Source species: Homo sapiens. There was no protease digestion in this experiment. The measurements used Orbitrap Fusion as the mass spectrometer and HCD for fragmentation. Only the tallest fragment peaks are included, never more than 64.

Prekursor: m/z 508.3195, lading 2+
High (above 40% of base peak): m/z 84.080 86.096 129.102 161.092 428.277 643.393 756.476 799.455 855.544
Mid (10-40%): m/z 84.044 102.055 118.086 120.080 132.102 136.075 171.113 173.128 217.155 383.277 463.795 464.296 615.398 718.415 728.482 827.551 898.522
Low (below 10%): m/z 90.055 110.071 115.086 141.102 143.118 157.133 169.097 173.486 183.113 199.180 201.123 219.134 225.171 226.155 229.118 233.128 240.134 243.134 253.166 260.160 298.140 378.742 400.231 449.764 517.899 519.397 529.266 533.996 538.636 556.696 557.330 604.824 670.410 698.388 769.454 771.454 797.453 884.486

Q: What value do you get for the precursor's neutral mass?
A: It is 1014.624 Da, since (m/z − 1.00728) × 2 gives that value.

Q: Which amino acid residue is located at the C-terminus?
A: That is alanine (A).

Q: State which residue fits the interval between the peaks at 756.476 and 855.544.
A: Difference 99.068, in line with valine (V) (residue mass 99.068).

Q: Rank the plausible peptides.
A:
1) RLLPYLVAA (0.99)

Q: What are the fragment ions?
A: 86.096: imm(L/I); 90.055: y1; 136.075: imm(Y); 143.118: int(VA-CO); 161.092: y2; 171.113: int(VA); 253.166: b2-NH3; 260.160: y3; 378.742: b6(2+); 383.277: b3; 428.277: b7(2+); 463.795: b8(2+); 464.296: b8(2+) 13C; 615.398: a5; 643.393: b5; 728.482: a6; 756.476: b6; 827.551: a7; 855.544: b7
Probably co-isolated: KIDSILEVV [z=2] - 118.086: y1; 217.155: y2; 557.330: b5; 670.410: b6; 799.455: b7; 898.522: b8